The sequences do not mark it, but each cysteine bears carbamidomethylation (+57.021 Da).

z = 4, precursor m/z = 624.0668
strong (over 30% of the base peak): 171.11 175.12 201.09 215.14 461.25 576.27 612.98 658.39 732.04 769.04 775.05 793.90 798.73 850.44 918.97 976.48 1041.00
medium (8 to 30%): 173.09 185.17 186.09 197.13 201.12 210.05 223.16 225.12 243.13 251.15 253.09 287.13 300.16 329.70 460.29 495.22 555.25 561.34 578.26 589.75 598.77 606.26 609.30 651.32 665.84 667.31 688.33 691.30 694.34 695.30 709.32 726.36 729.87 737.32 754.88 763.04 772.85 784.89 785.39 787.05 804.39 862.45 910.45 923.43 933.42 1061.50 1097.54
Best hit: VAELEDHIQQLRQELDDQSAR [0.99]
Chemical formula: C103H169N33O39 | Theoretical neutral mass: 2492.2255 Da | Error: +5.0 ppm | Share of listed intensity explained: 69% | Residues the ladder does not order: R12-Q13, Q18-A20
Peak annotations: 793.90: y13^2, 850.44: y14^2, 732.04: y18^3, 798.73: y20^3, 918.97: y15^2, 171.11: b2, 461.25: y4, 1041.00: y17^2, 612.98: y15^3, 576.27: y5, 775.05: y19^3, 976.48: y16^2, 201.09: internal AE, 215.14: internal EL-28, 175.12: y1, 729.87: y12^2, 651.32: y16^3, 173.09: internal AE-28, 785.39: y13-17^2, 243.13: internal EL, 609.30: y10^2, 784.89: y13-18^2, 804.39: y7, 1097.54: y18^2, 665.84: y11^2, 253.09: internal DH, 691.30: y6, 694.34: y17^3, 225.12: internal EL-18, 495.22: internal LEDH, 910.45: y15-17^2, 223.16: internal HI-28, 300.16: b3, 933.42: y8, 251.15: internal HI

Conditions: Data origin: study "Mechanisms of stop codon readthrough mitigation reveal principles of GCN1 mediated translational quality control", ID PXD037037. Organisms in this study: Caenorhabditis elegans and Homo sapiens. Digest: trypsin. Precursors were fragmented using HCD; instrument: Q Exactive HF.